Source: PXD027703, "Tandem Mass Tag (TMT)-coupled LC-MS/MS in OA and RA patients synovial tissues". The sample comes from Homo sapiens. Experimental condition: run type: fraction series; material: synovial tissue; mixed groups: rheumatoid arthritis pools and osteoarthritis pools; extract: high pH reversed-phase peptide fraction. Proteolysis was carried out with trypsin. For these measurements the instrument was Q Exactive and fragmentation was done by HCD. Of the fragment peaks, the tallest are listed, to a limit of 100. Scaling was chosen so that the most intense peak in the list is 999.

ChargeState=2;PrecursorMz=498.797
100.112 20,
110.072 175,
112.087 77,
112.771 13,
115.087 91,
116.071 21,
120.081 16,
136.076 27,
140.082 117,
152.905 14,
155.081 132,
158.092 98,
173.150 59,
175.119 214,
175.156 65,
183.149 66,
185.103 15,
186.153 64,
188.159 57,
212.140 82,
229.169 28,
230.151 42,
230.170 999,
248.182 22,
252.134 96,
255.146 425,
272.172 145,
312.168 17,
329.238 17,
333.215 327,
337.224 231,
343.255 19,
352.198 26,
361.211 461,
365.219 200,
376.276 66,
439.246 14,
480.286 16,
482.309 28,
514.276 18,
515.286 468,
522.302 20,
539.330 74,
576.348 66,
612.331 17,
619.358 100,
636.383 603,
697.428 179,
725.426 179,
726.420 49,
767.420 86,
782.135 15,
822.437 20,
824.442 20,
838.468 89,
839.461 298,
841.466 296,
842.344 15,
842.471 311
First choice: [+229.1629]-MPGPLPR, 0.99
Formula: C42[13C]4H78N11[15N]O10S
Explained intensity: 64%
Bonds covered: 5 of 6
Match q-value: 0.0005
Precursor neutral mass: 995.579 Da
Residues the ladder does not order: P4-L5
Assigned peaks: 112.087 (immonium R-NH3), 155.081 (internal-PG), 158.092 (y1-NH3), 175.119 (y1), 230.170 (tag ion), 252.134 (internal-PGP), 255.146 (y2-NH3), 272.172 (y2), 333.215 (a1), 361.211 (b1), 365.219 (internal-PGPL), 482.309 (y4), 515.286 (b3), 522.302 (y5-NH3), 539.330 (y5), 619.358 (y6-NH3), 636.383 (y6), 697.428 (a5), 725.426 (b5)